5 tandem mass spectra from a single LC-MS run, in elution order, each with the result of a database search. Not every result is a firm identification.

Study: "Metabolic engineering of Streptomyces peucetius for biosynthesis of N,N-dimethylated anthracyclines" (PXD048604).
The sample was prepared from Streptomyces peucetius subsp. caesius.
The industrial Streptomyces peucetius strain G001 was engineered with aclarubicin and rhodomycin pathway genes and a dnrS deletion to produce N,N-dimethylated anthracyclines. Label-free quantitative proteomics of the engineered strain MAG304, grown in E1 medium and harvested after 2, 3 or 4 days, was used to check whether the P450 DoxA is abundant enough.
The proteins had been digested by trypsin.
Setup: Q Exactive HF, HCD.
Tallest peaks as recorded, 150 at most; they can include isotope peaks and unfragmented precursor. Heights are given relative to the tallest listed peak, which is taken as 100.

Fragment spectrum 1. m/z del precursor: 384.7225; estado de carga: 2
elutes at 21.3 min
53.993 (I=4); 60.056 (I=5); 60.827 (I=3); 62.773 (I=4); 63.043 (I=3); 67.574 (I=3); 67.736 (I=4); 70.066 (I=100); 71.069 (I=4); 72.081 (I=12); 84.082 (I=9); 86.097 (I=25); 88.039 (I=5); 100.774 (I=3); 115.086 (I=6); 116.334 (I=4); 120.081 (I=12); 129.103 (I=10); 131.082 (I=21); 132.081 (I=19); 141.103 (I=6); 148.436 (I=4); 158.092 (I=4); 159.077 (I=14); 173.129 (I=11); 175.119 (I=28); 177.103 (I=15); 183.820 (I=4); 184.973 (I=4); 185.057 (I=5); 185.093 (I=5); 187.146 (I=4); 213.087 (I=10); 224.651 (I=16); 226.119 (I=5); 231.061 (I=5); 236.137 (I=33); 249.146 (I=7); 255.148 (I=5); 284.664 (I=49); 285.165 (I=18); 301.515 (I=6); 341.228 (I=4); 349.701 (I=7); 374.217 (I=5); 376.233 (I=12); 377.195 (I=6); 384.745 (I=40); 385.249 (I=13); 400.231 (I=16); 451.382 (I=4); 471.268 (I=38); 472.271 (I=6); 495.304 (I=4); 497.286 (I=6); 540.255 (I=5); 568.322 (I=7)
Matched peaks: immonium P 70.066 | immonium P isotope 71.069 | immonium L/I 86.097 | a2 131.082 | y1-NH3 158.092 | b2 159.077 | y1 175.119 | int. APG 226.119 | y5 2+ 249.146 | y4 400.231 | y5 497.286
Best candidate: SALPAPGR (prob. 0.50); else LSPPAAGR (prob. 0.15); else something unlisted (prob. 0.35)
Observed mass: 767.430 Da

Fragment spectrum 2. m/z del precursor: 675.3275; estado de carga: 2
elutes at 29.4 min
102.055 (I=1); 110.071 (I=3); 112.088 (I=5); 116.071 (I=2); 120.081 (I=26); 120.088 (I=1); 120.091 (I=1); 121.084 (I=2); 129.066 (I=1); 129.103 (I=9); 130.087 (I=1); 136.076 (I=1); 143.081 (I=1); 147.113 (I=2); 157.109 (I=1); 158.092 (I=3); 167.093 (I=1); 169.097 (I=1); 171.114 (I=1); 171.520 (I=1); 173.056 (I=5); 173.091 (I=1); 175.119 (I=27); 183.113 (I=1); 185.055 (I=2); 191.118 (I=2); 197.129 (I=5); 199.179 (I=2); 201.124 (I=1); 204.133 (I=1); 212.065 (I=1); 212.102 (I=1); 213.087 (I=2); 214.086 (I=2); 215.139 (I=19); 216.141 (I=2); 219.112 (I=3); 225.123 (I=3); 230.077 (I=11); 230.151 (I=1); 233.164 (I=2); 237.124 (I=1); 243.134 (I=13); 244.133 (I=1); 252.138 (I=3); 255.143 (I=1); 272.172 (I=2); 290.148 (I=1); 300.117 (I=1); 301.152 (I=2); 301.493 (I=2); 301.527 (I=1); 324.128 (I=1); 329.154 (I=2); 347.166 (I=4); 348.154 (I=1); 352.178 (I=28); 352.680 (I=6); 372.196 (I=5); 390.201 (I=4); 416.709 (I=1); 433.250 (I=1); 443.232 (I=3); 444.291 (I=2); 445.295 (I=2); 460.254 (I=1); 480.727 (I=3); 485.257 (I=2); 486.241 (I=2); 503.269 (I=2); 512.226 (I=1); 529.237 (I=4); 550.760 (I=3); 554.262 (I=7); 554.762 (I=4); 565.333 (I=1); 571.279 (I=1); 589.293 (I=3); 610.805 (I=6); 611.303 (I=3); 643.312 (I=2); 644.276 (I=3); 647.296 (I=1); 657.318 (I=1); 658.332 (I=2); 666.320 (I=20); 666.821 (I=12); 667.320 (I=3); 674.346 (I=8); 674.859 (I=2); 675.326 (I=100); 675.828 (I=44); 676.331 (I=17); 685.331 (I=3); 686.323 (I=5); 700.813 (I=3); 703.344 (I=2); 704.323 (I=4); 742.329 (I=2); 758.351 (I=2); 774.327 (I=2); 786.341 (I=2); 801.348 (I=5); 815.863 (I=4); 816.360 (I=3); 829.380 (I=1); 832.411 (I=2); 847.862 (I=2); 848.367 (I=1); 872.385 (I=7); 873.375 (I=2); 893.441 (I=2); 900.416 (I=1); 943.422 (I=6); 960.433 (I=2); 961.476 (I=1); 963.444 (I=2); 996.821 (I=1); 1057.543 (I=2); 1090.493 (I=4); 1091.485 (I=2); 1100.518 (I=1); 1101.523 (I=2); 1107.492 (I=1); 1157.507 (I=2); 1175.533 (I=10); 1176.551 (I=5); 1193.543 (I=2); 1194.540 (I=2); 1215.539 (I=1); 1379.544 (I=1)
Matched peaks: a1 102.055 | immonium R-NH3 112.088 | immonium F 120.081 | immonium F isotope 121.084 | int. AA 143.081 | y1-H2O 157.109 | y1-NH3 158.092 | int. GD 173.056 | y1 175.119 | int. FA-CO 191.118 | a2 215.139 | a2 isotope 216.141 | int. FA 219.112 | b2-H2O 225.123 | b2 243.134 | y2 290.148 | y3-H2O 329.154 | y3 347.166 | y6 2+ 352.178 | y6 2+ isotope 352.680 | b3-H2O 372.196 | b3 390.201 | b4-H2O 443.232 | y9 2+ 480.727 | y4-H2O 485.257 | y4-NH3 486.241 | y4 503.269 | y10 2+ 554.262 | y10 2+ isotope 554.762 | y11 2+ 610.805 | y11 2+ isotope 611.303 | b6 647.296 | precursor-H2O 2+ 666.320 | precursor-H2O 2+ isotope 666.821 | precursor-H2O 2+ 2nd isotope 667.320 | precursor 2+ 675.326 | precursor 2+ isotope 675.828 | precursor 2+ 2nd isotope 676.331 | y6-H2O 685.331 | y6-NH3 686.323 | y6 703.344 | y7-NH3 801.348 | b8-H2O 829.380 | y8-NH3 872.385 | y9-NH3 943.422 | y10-NH3 1090.493 | b11-H2O 1157.507 | b11 1175.533
Best candidate: ELFAADAERGDR (prob. 0.99)
Elemental formula: C56H88N18O21; Bond coverage: 8 of 11; Observed mass: 1348.640 Da; Order not shown by the fragments: A4-D6, A7-E8

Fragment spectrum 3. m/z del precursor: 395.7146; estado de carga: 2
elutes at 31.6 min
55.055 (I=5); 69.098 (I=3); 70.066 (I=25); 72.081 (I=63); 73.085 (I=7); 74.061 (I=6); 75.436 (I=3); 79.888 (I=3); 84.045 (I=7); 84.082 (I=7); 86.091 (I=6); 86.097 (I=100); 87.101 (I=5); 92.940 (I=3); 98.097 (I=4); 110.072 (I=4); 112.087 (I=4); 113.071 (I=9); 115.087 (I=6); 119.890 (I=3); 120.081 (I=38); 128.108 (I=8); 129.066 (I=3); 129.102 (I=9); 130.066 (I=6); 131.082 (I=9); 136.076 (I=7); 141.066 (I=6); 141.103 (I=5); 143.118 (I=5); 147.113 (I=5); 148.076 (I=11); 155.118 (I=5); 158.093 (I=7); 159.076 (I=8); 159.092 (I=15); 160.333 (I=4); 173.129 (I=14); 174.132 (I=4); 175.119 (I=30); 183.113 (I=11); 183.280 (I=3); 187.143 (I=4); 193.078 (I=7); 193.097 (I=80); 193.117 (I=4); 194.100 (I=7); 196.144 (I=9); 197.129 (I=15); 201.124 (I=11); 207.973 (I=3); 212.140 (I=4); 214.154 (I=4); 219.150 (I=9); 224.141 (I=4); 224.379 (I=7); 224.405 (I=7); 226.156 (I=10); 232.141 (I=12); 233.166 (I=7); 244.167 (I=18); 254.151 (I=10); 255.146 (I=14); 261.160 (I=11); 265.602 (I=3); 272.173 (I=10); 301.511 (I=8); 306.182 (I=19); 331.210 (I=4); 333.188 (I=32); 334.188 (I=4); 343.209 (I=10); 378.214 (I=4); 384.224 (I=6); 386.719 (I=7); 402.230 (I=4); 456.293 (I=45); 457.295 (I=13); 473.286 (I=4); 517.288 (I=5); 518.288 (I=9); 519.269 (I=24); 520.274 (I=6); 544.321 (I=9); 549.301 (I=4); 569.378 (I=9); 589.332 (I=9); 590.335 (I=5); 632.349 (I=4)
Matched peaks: immonium T 74.061 | immonium L/I 86.097 | immonium L/I isotope 87.101 | immonium R-NH3 112.087 | a2 131.082 | b2-H2O 141.066 | y1-NH3 158.093 | b2 159.076 | immonium W 159.092 | y1 175.119 | y2 232.141 | a3 244.167 | b3-H2O 254.151 | y3 333.188 | y3 isotope 334.188 | y4 519.269 | y4 isotope 520.274 | y5 632.349
Best candidate: GTLWTGR (prob. 0.80); else something unlisted (prob. 0.20)
Observed mass: 789.415 Da

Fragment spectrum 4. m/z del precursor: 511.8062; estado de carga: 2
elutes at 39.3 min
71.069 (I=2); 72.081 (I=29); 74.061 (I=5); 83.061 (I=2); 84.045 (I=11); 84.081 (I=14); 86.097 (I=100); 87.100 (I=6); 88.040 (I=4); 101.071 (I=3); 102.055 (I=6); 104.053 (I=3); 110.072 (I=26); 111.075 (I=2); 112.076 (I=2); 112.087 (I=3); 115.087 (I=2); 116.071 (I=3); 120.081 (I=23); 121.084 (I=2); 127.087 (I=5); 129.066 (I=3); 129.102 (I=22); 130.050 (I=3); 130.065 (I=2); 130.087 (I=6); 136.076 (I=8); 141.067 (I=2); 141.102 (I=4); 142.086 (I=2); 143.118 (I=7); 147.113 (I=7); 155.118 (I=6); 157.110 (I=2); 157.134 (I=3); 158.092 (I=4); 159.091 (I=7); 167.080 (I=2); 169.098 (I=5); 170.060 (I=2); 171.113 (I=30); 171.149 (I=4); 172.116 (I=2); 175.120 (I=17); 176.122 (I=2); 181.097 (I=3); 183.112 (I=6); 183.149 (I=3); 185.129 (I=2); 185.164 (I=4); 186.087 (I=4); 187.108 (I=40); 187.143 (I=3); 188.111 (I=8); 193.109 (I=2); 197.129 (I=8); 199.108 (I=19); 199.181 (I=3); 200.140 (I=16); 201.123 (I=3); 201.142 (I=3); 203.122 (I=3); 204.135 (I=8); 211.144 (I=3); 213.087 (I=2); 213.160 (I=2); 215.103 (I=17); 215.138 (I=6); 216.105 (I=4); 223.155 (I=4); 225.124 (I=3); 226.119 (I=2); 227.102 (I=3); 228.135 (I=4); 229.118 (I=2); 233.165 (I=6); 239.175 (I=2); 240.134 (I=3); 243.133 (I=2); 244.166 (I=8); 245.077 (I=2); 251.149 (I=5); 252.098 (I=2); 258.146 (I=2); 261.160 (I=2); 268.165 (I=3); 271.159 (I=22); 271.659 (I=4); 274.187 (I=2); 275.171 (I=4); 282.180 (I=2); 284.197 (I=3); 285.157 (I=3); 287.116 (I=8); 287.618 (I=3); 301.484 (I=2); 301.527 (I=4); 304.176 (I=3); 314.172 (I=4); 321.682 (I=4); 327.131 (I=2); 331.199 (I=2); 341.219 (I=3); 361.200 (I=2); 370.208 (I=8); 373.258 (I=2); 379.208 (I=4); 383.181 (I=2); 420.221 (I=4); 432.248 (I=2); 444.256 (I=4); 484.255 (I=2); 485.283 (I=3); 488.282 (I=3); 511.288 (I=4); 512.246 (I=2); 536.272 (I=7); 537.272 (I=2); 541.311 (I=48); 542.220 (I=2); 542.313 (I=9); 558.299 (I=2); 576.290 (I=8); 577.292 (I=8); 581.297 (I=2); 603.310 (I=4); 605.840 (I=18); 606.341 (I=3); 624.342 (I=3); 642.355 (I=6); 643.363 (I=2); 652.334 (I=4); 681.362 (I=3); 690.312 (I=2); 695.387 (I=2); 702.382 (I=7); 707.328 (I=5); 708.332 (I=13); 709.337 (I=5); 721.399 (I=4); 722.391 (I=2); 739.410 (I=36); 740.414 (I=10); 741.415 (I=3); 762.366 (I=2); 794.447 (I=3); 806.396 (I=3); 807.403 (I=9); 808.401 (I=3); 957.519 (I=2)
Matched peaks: immonium T 74.061 | immonium L/I 86.097 | immonium L/I isotope 87.100 | immonium R-NH3 112.087 | y1 116.071 | a2 143.118 | b2 171.113 | b2 isotope 172.116 | int. GLP 268.165 | y5 2+ 271.159 | y5 2+ isotope 271.659 | b3 284.197 | y6 2+ 321.682 | y7-H2O 2+ 361.200 | y7 2+ 370.208 | y4 444.256 | y5 541.311 | y5 isotope 542.313 | y6-H2O 624.342 | y6 642.355 | y6 isotope 643.363 | y7-H2O 721.399 | y7 739.410 | y7 isotope 740.414 | y7 2nd isotope 741.415
Best candidate: LGLPTPATRP (prob. 0.75); else something unlisted (prob. 0.25)
Observed mass: 1021.598 Da
Probably mixed in: DVVMTNWR (2+, m/z 510.75): y1 175.120 | b2 215.103 | b3 314.172 | y4 576.290 | y5 707.328 | y6 806.396

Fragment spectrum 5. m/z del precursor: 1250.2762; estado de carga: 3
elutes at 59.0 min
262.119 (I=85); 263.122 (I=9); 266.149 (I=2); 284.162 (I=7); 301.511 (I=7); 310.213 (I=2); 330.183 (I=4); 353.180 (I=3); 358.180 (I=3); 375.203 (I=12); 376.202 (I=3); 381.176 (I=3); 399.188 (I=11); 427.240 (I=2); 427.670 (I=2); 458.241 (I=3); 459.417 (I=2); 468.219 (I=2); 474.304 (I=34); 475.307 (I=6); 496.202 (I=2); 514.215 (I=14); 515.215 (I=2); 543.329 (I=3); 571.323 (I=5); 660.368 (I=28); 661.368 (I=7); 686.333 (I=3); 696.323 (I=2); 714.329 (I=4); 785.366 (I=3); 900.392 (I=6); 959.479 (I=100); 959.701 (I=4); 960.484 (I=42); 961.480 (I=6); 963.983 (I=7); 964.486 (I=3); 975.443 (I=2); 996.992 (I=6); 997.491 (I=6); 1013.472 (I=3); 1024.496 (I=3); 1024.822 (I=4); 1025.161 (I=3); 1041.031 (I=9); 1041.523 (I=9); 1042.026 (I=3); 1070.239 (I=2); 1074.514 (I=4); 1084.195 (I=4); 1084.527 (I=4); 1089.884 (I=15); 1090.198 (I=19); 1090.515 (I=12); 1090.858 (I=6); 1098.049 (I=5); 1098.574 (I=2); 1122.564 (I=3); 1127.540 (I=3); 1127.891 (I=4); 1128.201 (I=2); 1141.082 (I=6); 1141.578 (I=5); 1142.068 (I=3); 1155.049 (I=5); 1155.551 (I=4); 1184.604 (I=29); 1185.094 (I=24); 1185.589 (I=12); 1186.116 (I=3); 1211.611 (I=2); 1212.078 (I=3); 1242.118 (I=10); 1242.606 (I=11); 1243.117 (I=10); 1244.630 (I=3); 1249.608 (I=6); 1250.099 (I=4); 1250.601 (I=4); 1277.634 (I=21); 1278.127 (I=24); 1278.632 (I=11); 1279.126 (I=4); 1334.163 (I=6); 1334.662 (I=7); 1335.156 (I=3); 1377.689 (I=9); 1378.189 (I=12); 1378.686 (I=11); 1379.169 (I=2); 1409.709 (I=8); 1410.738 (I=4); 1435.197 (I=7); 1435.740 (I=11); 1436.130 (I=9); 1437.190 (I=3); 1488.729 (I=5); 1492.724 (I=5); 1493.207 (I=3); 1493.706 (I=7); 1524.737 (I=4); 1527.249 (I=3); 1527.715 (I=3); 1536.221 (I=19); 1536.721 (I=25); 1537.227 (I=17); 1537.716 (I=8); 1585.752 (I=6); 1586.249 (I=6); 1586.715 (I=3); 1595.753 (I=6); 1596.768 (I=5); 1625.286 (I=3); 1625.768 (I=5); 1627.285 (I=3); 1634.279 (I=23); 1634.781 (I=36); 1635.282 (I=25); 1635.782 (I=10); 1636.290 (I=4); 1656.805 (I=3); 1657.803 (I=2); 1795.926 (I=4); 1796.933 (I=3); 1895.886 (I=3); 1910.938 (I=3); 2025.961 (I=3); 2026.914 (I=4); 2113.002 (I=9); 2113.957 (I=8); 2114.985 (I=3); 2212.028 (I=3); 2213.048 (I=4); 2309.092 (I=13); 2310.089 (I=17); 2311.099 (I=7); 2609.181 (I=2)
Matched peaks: no ion series assigned
Best candidate: no confident match
Observed mass: 3747.807 Da